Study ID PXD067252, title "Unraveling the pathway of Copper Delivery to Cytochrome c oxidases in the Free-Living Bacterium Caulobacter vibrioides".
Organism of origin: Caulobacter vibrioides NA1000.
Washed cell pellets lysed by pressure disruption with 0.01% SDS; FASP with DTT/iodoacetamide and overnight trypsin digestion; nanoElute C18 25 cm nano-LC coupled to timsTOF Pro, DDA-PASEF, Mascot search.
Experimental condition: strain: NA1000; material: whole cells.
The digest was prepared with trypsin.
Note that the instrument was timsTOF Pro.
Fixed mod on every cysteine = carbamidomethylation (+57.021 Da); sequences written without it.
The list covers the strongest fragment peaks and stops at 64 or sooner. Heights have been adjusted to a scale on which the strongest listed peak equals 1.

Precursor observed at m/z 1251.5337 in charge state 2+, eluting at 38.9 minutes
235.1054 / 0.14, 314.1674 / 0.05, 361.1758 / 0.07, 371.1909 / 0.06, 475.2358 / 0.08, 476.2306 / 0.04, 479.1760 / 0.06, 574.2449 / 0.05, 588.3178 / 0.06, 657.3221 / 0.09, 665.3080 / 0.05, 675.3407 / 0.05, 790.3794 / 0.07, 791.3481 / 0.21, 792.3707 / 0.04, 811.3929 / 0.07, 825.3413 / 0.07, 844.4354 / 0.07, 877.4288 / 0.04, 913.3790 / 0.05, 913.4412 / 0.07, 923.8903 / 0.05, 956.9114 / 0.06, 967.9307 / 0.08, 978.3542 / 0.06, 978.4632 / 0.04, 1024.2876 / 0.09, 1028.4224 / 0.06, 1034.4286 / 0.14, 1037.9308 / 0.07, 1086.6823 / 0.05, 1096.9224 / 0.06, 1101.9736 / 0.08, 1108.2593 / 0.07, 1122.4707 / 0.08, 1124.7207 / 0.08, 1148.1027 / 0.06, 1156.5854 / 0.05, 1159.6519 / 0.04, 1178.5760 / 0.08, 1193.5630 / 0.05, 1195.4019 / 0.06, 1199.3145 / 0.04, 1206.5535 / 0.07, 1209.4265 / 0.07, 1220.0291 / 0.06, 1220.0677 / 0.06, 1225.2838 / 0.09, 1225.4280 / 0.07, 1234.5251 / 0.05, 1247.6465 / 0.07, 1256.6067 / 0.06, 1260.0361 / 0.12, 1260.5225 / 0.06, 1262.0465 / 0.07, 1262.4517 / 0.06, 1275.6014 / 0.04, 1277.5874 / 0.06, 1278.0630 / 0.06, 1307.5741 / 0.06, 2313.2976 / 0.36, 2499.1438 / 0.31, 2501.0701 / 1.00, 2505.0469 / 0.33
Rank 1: DALEYAELAEM(ox)ESDEDSLNDAR
How sure: 0.90
Modified residues: oxidation on M11 | Intensity explained: 13% | Bond coverage: 7 of 21 | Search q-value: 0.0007 | Taxon: Caulobacter vibrioides
Fragment annotation:
m/z 361.1758: y3
m/z 475.2358: y4
m/z 588.3178: y5
m/z 675.3407: y6
m/z 790.3794: y7
m/z 1034.4286: y9
m/z 1101.9736: y19^2+
m/z 657.3221: y6-H2O
m/z 1028.4224: y18-H2O^2+
m/z 574.2449: b5-H2O
m/z 1234.5251: b11-H2O